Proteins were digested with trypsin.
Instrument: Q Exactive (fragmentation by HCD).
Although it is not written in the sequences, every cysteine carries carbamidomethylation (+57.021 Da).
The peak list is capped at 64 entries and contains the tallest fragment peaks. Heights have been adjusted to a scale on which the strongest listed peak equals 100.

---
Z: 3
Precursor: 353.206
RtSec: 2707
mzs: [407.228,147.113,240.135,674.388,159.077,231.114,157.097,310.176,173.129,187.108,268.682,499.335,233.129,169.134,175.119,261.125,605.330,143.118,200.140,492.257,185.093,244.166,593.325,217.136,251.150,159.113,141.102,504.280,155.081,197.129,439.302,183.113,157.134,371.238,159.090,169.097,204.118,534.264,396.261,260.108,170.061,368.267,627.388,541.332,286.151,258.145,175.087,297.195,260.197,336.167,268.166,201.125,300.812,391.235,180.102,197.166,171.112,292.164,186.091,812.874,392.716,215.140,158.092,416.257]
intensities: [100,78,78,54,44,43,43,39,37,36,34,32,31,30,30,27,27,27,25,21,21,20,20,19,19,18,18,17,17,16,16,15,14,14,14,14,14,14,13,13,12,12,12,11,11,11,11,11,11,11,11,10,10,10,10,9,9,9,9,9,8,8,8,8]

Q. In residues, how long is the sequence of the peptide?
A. A total of 10 residues.

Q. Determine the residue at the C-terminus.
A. That is lysine (K).

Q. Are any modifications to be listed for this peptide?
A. No modification to report.

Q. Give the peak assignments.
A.
y(1): 147.113
y(2): 310.176
y(3): 407.228
y(3)++: 204.118
y(6): 674.388
y(7)+++: 268.166
b(2): 185.093
y(2)-H2O: 292.164
a(2): 157.097
internal KPGI: 396.261

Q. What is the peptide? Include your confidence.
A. SPAKPGIPYK
Confidence in the match: 0.95